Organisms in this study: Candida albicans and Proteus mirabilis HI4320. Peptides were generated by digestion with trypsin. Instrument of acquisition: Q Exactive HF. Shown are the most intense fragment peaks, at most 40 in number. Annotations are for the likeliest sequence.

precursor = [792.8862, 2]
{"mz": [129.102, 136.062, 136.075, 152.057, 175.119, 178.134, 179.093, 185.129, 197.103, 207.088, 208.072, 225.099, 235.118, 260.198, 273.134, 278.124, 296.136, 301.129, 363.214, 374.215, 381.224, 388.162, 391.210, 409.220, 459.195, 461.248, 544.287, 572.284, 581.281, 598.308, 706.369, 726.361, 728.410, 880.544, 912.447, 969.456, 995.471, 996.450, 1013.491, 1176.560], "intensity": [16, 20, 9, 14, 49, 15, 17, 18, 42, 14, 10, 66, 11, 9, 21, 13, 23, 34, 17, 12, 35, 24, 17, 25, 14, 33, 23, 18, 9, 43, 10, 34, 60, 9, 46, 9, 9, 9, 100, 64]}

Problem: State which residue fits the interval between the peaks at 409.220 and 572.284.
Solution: With a residue mass of 163.063, tyrosine (Y) matches the gap of 163.064.

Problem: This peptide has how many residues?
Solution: 13 amino acid residues.

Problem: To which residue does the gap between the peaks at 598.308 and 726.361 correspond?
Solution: The observed gap, 128.053, agrees with the residue mass of glutamine (Q), 128.059.

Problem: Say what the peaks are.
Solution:
- 136.08: imm Y
- 175.12: y_1
- 185.13: b_2
- 197.10: int(SH-CO)
- 207.09: int(SH-H2O)
- 225.10: int(SH)
- 273.13: int(HY-CO)
- 278.12: int(ASH-H2O)
- 296.14: int(ASH)
- 301.13: int(HY)
- 374.22: y_3
- 381.22: a_4
- 388.16: int(SHY)
- 391.21: b_4-H2O
- 409.22: b_4
- 461.25: y_4
- 544.29: a_5
- 572.28: b_5
- 581.28: y_5-NH3
- 598.31: y_5
- 726.36: y_6
- 912.45: y_7
- 969.46: b_8-H2O
- 1013.49: y_8
- 1176.56: y_9

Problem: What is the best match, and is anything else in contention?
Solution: IASHYTWQHSAQR (99%)

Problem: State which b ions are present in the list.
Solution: b2, b4 and b5.